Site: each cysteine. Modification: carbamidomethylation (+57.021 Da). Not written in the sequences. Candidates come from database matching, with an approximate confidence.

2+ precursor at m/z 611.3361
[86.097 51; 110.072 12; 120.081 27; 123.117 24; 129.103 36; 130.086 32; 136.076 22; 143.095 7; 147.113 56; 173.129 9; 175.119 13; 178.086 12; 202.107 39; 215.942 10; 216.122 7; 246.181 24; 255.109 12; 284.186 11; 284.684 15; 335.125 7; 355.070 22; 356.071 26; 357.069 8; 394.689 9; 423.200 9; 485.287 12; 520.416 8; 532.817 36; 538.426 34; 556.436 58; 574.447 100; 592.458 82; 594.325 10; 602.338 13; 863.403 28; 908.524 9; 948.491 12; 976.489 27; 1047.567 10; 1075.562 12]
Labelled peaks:
  147.113 y1
  246.181 y2
  908.524 y8
  532.817 y9++
  863.403 b7
  976.489 b8
  1075.562 b9
  129.103 y1-H2O
  130.086 y1-NH3
  394.689 b6-H2O++
  423.200 b7-H2O++
  948.491 a8
  1047.567 a9
  86.097 imm L/I
  120.081 imm F
Hits:
#1 (ac)-DRPFFTGLVK, probability 70%
#2 something else, probability 30%
Precursor neutral mass: 1220.658 Da

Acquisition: Material from Mus musculus was analysed. Conditions of this sample: strain: C57BL/6; material: jejunum enterocytes. The digest was prepared with trypsin. The method of fragmentation was HCD.